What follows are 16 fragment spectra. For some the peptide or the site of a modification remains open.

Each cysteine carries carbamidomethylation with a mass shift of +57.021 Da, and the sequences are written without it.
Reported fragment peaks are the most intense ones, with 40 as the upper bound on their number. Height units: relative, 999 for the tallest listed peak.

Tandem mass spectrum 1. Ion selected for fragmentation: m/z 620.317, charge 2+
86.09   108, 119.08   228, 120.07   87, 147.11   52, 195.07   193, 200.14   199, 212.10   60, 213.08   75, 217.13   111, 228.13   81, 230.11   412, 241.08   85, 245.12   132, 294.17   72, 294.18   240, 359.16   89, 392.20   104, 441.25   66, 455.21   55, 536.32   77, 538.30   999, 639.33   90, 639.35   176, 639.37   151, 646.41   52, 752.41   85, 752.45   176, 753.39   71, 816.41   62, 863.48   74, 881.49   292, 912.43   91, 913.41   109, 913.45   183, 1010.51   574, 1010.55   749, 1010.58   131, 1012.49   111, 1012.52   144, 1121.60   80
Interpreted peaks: 753.39 = y6, 881.49 = y7, 441.25 = y7²⁺, 1010.51 = y8, 230.11 = b3, 359.16 = b4, 863.48 = y7-H2O
Suggested sequence: AASEKDYNLTK 0.85
Measured neutral mass: 1238.619 Da

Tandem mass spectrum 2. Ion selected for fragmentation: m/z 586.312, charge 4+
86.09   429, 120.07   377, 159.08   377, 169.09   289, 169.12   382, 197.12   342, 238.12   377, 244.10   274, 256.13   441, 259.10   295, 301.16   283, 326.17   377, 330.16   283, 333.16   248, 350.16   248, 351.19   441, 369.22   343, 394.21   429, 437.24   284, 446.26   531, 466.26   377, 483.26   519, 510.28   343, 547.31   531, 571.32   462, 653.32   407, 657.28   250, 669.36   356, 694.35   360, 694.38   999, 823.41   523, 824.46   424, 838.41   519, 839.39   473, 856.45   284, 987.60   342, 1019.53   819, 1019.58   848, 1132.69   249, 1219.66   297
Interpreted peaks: 446.26 = y4, 547.31 = y5, 694.38 = y6, 823.41 = y7, 1019.53 = y9, 510.28 = y9²⁺, 1219.66 = y11, 483.26 = b6, 838.41 = b10-H2O, 839.39 = b10-NH3, 238.12 = internal-PAS-H2O, 256.13 = internal-PAS, 326.17 = internal-PVE, 369.22 = internal-PASL
Suggested sequence: ASGPGLNTTGVPASLPVEFTIDAK 0.90
Measured neutral mass: 2341.219 Da

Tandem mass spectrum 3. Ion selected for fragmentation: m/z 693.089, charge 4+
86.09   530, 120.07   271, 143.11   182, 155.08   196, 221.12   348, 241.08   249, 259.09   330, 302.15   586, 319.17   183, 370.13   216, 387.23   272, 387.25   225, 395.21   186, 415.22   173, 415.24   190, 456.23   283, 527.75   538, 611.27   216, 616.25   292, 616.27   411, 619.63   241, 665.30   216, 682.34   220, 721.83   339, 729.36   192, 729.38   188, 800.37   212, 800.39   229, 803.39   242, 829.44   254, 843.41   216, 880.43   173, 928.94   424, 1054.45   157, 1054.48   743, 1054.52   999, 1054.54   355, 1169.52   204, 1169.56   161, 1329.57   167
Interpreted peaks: 319.17 = y3, 456.23 = y4, 616.25 = y5, 729.36 = y6, 1054.48 = y9, 527.75 = y9²⁺, 1169.52 = y10, 928.94 = y16²⁺, 619.63 = y16³⁺, 800.37 = b7, 302.15 = y3-NH3
Suggested sequence: GIEEEEILPGFILCDPNNLCHSGR 0.90
Measured neutral mass: 2768.327 Da

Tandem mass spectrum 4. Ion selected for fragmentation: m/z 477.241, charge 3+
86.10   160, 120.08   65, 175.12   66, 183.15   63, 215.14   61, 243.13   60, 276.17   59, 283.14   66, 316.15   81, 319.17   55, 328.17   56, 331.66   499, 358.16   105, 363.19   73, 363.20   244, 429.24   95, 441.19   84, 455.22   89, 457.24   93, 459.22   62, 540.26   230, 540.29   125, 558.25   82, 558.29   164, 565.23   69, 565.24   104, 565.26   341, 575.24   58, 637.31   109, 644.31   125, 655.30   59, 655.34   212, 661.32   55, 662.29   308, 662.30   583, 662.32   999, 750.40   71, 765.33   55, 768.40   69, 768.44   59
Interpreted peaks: 175.12 = y1, 276.17 = y2, 363.20 = y3, 565.26 = y5, 662.30 = y6, 331.66 = y6²⁺, 243.13 = b2, 358.16 = b3, 457.24 = b4, 558.29 = b5, 655.34 = b6, 768.40 = b7, 644.31 = y6-H2O, 540.26 = b5-H2O, 637.31 = b6-H2O, 750.40 = b7-H2O, 215.14 = a2, 429.24 = a4, 316.15 = internal-DVT, 86.10 = immonium L/I
Suggested sequence: IEDVTPIPSDSTR 0.99
Measured neutral mass: 1428.701 Da

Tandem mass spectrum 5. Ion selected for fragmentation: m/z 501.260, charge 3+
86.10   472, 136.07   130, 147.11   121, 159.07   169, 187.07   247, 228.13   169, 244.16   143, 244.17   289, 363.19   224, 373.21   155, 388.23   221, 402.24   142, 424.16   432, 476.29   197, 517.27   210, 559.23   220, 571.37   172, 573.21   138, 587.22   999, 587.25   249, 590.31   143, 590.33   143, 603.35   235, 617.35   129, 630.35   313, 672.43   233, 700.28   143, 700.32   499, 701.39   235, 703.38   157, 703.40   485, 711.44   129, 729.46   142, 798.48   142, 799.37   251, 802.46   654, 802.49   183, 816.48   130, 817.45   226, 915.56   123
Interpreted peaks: 147.11 = y1, 363.19 = y3, 590.31 = y5, 703.40 = y6, 802.46 = y7, 915.56 = y8, 424.16 = b4, 587.22 = b5, 700.32 = b6, 799.37 = b7, 559.23 = a5, 86.10 = immonium L/I
Suggested sequence: HGDNYLVLNLSEK 0.99
Measured neutral mass: 1500.758 Da

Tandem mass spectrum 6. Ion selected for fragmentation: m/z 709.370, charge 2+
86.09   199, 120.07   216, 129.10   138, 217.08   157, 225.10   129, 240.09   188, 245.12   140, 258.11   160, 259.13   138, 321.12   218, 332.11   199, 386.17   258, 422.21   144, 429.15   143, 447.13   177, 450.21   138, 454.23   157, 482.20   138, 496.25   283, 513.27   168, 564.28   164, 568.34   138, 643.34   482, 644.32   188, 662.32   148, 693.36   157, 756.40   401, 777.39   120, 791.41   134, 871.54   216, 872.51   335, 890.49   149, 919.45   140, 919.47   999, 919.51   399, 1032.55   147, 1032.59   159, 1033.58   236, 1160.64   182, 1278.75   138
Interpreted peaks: 496.25 = y4, 756.40 = y6, 919.47 = y7, 1032.55 = y8, 258.11 = b3, 386.17 = b4, 662.32 = b6
Suggested sequence: AGEQIYIFYGTR 0.90
Measured neutral mass: 1416.725 Da

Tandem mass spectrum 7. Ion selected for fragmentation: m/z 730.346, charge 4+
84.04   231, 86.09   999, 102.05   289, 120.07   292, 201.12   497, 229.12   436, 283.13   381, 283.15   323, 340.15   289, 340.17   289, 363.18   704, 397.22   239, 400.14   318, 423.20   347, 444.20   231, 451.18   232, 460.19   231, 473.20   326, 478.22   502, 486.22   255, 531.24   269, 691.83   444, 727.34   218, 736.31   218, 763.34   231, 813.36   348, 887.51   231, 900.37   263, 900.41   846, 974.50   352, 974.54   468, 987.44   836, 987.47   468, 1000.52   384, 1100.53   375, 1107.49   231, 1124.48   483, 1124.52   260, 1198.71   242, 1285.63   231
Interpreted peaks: 363.18 = y3, 478.22 = y4, 813.36 = y7, 900.41 = y8, 987.44 = y9, 1100.53 = y10, 691.83 = y13²⁺, 531.24 = b5, 1124.48 = b10, 763.34 = b7-H2O, 340.17 = internal-GPGQ, 451.18 = internal-STFD, 473.20 = internal-DDLE
Suggested sequence: ISENSYSLDDLEIGPGQLSSSTFDSEK 0.90
Measured neutral mass: 2917.355 Da

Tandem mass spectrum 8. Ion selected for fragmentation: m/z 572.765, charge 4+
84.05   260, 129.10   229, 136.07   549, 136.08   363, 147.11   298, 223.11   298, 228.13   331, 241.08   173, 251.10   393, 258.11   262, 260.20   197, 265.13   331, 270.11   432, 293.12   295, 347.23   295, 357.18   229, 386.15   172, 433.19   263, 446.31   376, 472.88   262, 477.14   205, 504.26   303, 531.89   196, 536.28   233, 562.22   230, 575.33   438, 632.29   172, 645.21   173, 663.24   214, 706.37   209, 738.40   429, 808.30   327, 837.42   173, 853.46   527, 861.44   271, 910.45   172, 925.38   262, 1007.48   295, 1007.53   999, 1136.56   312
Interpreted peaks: 147.11 = y1, 260.20 = y2, 347.23 = y3, 446.31 = y4, 575.33 = y5, 738.40 = y6, 910.45 = y8, 1007.53 = y9, 504.26 = y9²⁺, 1136.56 = y10, 477.14 = b5, 663.24 = b7, 925.38 = b9, 129.10 = y1-H2O, 808.30 = b8-H2O, 357.18 = internal-VQE, 562.22 = internal-PGDYE
Suggested sequence: DGSCGVSYVVQEPGDYEVSIK 0.99
Measured neutral mass: 2287.031 Da

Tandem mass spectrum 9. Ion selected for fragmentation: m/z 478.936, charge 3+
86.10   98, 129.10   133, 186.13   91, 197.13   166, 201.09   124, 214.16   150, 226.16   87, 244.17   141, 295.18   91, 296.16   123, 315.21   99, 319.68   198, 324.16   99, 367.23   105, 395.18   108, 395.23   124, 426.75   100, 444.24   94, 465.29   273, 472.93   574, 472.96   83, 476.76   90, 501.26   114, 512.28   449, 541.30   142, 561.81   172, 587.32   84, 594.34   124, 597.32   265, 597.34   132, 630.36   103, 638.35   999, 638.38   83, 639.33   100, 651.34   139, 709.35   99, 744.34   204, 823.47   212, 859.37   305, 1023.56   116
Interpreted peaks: 244.17 = y2, 315.21 = y3, 444.24 = y4, 541.30 = y5, 638.35 = y6, 319.68 = y6²⁺, 823.47 = y8, 476.76 = y9²⁺, 1023.56 = y10, 512.28 = y10²⁺, 561.81 = y11²⁺, 597.32 = y12²⁺, 129.10 = y1-H2O, 296.16 = b3-NH3, 395.23 = b4-NH3, 465.29 = b5-H2O, 594.34 = b6-H2O, 651.34 = b7-H2O, 587.32 = b12-H2O²⁺, 214.16 = a2, 472.93 = precursor-H2O³⁺, 201.09 = internal-AE, 324.16 = internal-PPE, 86.10 = immonium L/I
Suggested sequence: QLAVAEGKPPEAPK 0.99
Measured neutral mass: 1433.786 Da

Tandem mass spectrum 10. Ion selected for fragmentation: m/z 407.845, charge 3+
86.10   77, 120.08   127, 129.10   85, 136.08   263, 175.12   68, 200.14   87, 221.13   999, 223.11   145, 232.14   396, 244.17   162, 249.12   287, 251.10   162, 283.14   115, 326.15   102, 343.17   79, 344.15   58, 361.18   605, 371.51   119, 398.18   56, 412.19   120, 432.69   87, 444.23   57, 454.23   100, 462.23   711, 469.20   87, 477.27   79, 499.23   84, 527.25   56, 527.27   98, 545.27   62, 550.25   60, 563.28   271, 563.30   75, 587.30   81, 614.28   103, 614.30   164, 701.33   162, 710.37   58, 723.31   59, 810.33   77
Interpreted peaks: 175.12 = y1, 232.14 = y2, 361.18 = y3, 462.23 = y4, 563.28 = y5, 723.31 = y6, 810.33 = y7, 249.12 = b2, 412.19 = b3, 499.23 = b4, 343.17 = y3-H2O, 344.15 = y3-NH3, 444.23 = y4-H2O, 223.11 = y4-NH3²⁺, 545.27 = y5-H2O, 221.13 = a2, 251.10 = internal-YS, 398.18 = internal-FYS, 120.08 = immonium F, 136.08 = immonium Y
Suggested sequence: TFYSCTTEGR 0.99
Measured neutral mass: 1220.513 Da

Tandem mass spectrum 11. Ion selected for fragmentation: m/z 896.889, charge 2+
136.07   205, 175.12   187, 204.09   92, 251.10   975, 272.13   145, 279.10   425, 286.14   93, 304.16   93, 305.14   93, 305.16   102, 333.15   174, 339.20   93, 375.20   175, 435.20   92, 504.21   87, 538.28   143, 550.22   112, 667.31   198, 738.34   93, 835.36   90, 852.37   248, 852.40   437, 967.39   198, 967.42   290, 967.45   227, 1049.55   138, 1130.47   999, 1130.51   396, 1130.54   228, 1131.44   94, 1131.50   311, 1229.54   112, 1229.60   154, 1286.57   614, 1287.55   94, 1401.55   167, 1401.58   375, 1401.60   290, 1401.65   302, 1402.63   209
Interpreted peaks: 175.12 = y1, 304.16 = y2, 375.20 = y3, 667.31 = y5, 738.34 = y6, 852.40 = y7, 967.42 = y8, 1130.47 = y9, 1229.54 = y10, 1286.57 = y11, 1401.58 = y12, 279.10 = b2, 835.36 = y7-NH3, 1401.55 = b12-NH3, 251.10 = a2, 286.14 = internal-IDG, 136.07 = immonium Y
Suggested sequence: DYIDGVYDNAEYAER 0.99
Measured neutral mass: 1791.763 Da

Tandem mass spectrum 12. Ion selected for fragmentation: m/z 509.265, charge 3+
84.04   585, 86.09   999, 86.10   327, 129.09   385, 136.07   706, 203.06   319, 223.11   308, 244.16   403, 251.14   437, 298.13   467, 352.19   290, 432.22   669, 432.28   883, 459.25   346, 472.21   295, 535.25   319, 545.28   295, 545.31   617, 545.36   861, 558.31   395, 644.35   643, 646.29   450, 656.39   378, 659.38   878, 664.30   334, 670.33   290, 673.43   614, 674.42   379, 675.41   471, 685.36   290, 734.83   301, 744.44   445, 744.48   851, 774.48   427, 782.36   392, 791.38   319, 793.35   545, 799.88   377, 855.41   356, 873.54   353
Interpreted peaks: 432.28 = y4, 545.36 = y5, 673.43 = y6, 744.48 = y7, 656.39 = y6-NH3, 298.13 = b3-H2O, 472.21 = b5-H2O, 86.10 = immonium L/I
Suggested sequence: DSISSYEAQITALK 0.90
Measured neutral mass: 1524.773 Da

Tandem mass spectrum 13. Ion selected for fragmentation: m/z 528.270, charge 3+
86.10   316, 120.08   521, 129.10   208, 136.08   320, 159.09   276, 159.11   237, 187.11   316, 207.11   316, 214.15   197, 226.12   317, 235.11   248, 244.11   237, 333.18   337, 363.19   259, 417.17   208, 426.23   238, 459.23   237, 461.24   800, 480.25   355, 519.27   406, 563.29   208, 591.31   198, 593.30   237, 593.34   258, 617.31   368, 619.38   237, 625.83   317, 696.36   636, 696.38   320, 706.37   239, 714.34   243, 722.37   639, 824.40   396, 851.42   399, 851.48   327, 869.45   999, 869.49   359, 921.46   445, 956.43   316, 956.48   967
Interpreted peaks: 363.19 = y3, 696.36 = y6, 824.40 = y7, 921.46 = y8, 461.24 = y8²⁺, 129.10 = y1-H2O, 869.45 = b8-H2O, 86.10 = immonium L/I, 136.08 = immonium Y, 159.09 = immonium W
Suggested sequence: YGWLAAPQAYVSEK 0.90
Measured neutral mass: 1581.788 Da

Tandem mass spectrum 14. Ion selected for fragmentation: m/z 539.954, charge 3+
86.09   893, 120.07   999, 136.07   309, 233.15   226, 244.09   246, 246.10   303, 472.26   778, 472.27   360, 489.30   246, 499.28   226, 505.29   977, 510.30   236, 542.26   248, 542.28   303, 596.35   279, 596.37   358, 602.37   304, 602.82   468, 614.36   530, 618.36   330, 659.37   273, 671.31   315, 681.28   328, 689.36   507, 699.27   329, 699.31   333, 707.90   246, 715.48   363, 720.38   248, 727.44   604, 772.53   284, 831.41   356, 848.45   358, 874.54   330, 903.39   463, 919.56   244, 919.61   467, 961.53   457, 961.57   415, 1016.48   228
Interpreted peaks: 489.30 = y4, 715.48 = y6, 919.56 = y8, 903.39 = b8, 472.27 = y4-NH3, 681.28 = b6-H2O
Suggested sequence: HTNCSVFGLLLTQK 0.60
Measured neutral mass: 1616.840 Da

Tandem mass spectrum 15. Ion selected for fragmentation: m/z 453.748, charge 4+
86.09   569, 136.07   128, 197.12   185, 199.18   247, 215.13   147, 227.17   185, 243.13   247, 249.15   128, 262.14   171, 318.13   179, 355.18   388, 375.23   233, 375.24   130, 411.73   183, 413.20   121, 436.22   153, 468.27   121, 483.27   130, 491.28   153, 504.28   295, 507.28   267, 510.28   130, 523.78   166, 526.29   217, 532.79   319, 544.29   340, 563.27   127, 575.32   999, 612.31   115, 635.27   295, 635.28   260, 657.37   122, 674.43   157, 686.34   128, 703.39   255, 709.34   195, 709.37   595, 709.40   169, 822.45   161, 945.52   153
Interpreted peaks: 483.27 = y4, 612.31 = y5, 709.37 = y6, 355.18 = y6²⁺, 822.45 = y7, 411.73 = y7²⁺, 468.27 = y8²⁺, 532.79 = y9²⁺, 635.27 = b6, 523.78 = y9-H2O²⁺
Suggested sequence: IYGADDIELLPEAQHK 0.90
Measured neutral mass: 1810.963 Da

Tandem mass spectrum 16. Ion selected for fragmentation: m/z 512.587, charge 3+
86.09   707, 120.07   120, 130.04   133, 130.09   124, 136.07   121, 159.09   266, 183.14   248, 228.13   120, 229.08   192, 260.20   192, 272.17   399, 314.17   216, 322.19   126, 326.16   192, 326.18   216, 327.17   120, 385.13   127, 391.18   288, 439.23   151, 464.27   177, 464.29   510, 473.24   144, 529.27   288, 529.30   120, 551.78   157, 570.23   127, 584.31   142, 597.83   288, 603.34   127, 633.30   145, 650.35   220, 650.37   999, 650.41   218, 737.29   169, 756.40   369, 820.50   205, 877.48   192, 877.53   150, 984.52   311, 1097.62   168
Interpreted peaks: 260.20 = y2, 464.29 = y4, 650.37 = y5, 877.48 = y8, 130.09 = y1-NH3, 391.18 = internal-WGF
Suggested sequence: GQDEASAGGIWGFIK 0.90
Measured neutral mass: 1534.739 Da

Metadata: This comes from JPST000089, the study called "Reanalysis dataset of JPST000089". Sampled organism(s): Homo sapiens. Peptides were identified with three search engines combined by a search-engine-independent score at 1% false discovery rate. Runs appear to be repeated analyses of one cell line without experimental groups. Digestion was done with trypsin. The measurements were made on TripleTOF 5600.